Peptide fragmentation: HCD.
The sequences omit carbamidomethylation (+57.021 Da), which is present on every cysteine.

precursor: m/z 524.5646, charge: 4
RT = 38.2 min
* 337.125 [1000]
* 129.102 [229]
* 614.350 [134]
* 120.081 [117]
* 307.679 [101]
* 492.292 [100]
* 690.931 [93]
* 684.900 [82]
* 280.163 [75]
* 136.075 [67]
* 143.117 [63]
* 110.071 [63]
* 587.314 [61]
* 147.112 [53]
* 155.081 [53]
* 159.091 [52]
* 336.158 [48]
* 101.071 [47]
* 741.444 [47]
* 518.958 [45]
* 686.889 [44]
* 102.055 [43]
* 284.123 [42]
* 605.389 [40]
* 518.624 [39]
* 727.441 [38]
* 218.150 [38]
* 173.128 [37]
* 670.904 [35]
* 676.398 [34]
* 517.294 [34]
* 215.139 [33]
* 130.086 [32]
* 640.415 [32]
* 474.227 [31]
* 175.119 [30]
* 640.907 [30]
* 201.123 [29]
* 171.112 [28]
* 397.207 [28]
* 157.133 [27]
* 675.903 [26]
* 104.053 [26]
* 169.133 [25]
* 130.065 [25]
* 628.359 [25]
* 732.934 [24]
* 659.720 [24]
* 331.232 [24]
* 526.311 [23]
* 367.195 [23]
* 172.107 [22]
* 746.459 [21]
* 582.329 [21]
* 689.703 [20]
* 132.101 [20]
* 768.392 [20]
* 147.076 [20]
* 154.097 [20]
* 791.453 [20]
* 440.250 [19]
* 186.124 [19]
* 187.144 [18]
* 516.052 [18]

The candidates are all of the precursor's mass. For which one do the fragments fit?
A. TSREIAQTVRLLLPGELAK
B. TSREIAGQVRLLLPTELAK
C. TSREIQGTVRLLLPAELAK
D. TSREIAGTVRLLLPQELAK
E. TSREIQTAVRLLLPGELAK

Choice E (TSREIQTAVRLLLPGELAK). How many b and y ions match? 12 for A, 6 for B, 8 for C, 7 for D and 14 for E.

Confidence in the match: 99%
Assignments:
101.071 → immonium Q
102.055 → immonium E
129.102 → y1-H2O+
130.086 → y1-NH3+
147.112 → y1+
201.123 → y2-NH3+
218.150 → y2+
284.123 → PGE internal
307.679 → y6++
331.232 → y3+
397.207 → LPGE internal
474.227 → b4+
517.294 → y5+
587.314 → b5+
614.350 → y6+
628.359 → b11++
640.415 → y12++
675.903 → b12-H2O++
676.398 → b12-H2O++ M+1
684.900 → b12++
690.931 → y13++
727.441 → y7+
732.934 → b13-NH3++
741.444 → b13++